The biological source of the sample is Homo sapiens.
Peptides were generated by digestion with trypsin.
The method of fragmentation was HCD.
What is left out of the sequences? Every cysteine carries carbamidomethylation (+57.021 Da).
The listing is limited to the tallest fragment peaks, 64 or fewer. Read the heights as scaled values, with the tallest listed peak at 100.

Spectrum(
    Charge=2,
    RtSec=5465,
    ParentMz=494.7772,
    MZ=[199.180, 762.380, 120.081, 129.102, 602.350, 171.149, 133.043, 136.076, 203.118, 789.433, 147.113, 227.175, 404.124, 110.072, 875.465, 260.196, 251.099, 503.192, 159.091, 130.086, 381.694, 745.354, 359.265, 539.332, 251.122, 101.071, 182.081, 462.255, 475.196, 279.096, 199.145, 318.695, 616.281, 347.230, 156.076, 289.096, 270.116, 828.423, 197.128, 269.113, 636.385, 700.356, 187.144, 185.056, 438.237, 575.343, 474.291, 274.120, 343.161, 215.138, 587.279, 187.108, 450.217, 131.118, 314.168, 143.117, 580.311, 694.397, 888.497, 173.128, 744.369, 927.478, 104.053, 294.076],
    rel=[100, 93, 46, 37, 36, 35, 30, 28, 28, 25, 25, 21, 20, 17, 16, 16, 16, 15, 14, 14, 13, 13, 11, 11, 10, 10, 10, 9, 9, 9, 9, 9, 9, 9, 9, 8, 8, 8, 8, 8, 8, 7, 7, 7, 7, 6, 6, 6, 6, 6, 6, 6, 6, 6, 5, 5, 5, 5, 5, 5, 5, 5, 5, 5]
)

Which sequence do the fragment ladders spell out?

The precursor appears at m/z 494.7772 with charge 2+; its neutral mass is 987.540 Da.

With water plus a proton (19.018) as the starting point, the y ladder from the C-terminus reads:
y1 147.113: +128.095 = K
y2 260.196: +113.083 = L/I
y3 359.265: +99.069 = V
y4 474.291: +115.026 = D
y ion 602.350: +128.059 = maybe Q, or A + G; order not shown
y ion 762.380: +160.030 = C(+57.02)
y ion 875.465: +113.085 = L/I
From the final y ion to the whole peptide (MH+): 113.08 = L/I

Together the steps give LLC<128.059>DVLK, with each open stretch written as its mass. L = Leu or Ile.

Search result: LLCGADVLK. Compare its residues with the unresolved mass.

128.059 = GA (calculated 128.059)
Peptide mass: 987.542 Da (calculated).

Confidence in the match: almost certain
Peak assignments: [(147.113, "y1"), (260.196, "y2"), (359.265, "y3"), (474.291, "y4"), (602.350, "y6"), (762.380, "y7"), (381.694, "y7 2+"), (875.465, "y8"), (438.237, "y8 2+"), (227.175, "b2"), (129.102, "y1-H2O"), (130.086, "y1-NH3"), (744.369, "y7-H2O"), (745.354, "y7-NH3"), (199.180, "a2"), (289.096, "internal CGA"), (343.161, "internal GADV"), (404.124, "internal CGAD"), (133.043, "immonium C(cam)")]